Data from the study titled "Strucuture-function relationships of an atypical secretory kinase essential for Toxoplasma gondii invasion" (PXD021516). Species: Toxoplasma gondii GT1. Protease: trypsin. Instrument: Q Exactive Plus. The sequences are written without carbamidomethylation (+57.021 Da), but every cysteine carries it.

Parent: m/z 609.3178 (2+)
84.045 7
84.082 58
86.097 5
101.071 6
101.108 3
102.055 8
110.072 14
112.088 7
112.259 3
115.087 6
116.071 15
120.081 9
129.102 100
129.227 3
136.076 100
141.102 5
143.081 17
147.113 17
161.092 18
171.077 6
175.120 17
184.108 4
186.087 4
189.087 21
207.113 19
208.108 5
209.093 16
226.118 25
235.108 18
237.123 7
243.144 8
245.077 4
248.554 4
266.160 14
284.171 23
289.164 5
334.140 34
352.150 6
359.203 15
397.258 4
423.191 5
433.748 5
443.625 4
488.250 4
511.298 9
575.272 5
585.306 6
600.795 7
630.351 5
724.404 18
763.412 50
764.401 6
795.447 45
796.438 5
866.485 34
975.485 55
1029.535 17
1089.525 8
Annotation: y1 = 147.113; y2 = 284.171; y3 = 397.258; y4 = 511.298; y6 = 724.404; y7 = 795.447; y8 = 866.485; y8 2+ = 433.748; y9 = 1029.535; b2 = 189.087; b3 = 352.150; b4 = 423.191; y1-H2O = 129.102; y2-H2O = 266.160; b2-H2O = 171.077; b3-H2O = 334.140; a2 = 161.092; int(AA-CO) = 115.087; int(AA) = 143.081; int(AN) = 186.087; int(YA-CO) = 207.113; int(YA) = 235.108; imm K-NH3 = 84.082; imm L/I = 86.097; imm K = 101.108; imm H = 110.072; imm Y = 136.076
Best hit: STYAANVNIHK
Confidence: 0.99
Elemental formula: C53H84N16O17
Precursor error: +0.8 ppm
Share of listed intensity explained: 66%
Bonds covered: 8 of 10
Source protein: WD domain, G-beta repeat-containing protein (TGGT1_311400, S7UT11)
Position in protein: 1464-1474
Taxon: Toxoplasma gondii
Precursor neutral mass: 1216.621 Da